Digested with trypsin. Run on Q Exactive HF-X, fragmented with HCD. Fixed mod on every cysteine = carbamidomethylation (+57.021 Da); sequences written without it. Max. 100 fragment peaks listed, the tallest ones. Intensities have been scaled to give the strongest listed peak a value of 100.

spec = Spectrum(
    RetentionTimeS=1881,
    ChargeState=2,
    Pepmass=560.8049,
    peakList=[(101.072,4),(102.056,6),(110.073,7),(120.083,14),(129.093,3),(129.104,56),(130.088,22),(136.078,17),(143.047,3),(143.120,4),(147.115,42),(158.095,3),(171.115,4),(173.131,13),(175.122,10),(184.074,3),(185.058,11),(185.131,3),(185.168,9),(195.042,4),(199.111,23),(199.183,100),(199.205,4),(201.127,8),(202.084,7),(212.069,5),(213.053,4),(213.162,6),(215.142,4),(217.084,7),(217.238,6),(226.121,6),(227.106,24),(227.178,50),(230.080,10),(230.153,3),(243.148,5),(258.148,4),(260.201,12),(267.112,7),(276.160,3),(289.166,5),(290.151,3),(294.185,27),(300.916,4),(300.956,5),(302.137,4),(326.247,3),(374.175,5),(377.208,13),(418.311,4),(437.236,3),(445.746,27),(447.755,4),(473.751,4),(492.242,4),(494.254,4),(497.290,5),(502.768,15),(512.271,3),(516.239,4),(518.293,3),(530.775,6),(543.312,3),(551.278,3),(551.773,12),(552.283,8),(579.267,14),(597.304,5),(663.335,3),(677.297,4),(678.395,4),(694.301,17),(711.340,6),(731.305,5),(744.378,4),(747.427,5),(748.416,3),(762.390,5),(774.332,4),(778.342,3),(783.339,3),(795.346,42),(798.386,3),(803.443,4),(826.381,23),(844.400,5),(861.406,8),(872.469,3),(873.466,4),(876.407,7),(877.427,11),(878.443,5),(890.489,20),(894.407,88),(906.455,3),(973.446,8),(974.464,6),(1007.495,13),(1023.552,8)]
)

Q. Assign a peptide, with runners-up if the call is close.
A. PEFTKEEIK
How sure: high, 98%

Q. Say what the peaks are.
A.
- imm(E), 102.056
- imm(F), 120.083
- y1-H2O, 129.104
- y1-NH3, 130.088
- y1, 147.115
- a2, 199.111
- b2, 227.106
- y2, 260.201
- b3, 374.175
- y7^2, 447.755
- y8^2, 512.271
- y4, 518.293
- prec-NH3^2, 552.283
- y6, 747.427
- b7, 861.406
- y8, 1023.552